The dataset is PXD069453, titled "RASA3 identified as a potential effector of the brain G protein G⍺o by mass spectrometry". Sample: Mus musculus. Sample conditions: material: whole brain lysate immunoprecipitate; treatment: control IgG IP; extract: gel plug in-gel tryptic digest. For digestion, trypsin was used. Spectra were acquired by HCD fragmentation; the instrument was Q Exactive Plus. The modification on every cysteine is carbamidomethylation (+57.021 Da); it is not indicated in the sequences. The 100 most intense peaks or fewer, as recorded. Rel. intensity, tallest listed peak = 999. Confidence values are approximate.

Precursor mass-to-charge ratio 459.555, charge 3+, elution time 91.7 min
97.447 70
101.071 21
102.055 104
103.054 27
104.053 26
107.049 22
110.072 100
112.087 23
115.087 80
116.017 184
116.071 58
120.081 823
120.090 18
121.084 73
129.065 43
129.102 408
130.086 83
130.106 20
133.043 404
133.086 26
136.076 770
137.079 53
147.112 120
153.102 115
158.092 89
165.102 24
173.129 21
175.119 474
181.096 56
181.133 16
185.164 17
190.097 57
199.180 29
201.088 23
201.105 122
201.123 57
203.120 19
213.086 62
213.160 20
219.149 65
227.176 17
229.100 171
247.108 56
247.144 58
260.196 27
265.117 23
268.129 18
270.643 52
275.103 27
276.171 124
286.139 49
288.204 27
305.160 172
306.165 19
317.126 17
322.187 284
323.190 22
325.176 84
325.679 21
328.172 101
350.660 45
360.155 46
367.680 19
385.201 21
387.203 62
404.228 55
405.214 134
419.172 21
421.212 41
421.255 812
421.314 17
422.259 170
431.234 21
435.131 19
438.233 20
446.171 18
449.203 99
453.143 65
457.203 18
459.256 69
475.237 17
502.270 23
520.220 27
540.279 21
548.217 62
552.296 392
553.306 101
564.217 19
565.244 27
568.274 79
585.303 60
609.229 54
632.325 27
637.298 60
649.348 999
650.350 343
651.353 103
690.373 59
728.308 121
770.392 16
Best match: FKEYCPMVFR [0.99]
Modifications: only the fixed ones | Chemical formula: C64H93N15O15S2 | Bonds covered: 8 of 9 | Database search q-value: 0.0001 | Observed mass: 1375.643 Da | Residues the ladder does not order: F1-K2
Identified fragments:
* 175.119 = y1 +R
* 322.187 = y2 +F
* 421.255 = y3 +V
* 552.296 = y4 +M
* 649.348 = y5 +P
* 325.176 = y5++
* 276.171 = b2 +FK
* 405.214 = b3 +E
* 568.274 = b4 +Y
* 728.308 = b5 +C
* 158.092 = y1-NH3
* 305.160 = y2-NH3
* 404.228 = y3-NH3
* 632.325 = y5-NH3
* 387.203 = b3-H2O
* 540.279 = a4
* 201.105 = int(PM-CO)
* 219.149 = int(VF-CO)
* 229.100 = int(PM)
* 247.144 = int(VF)
* 435.131 = int(EYC-H2O)
* 453.143 = int(EYC)
* 475.237 = int(PMVF)
* 102.055 = Imm-E
* 104.053 = Imm-M
* 112.087 = Imm-R-NH3
* 120.081 = Imm-F
* 133.043 = Imm-C(cam)
* 136.076 = Imm-Y
* 121.084 = Imm-F iso1
* 137.079 = Imm-Y iso1
* 306.165 = y2-NH3 iso1
* 323.190 = y2 iso1
* 325.679 = y5++ iso1
* 422.259 = y3 iso1
* 650.350 = y5 iso1
* 651.353 = y5 iso2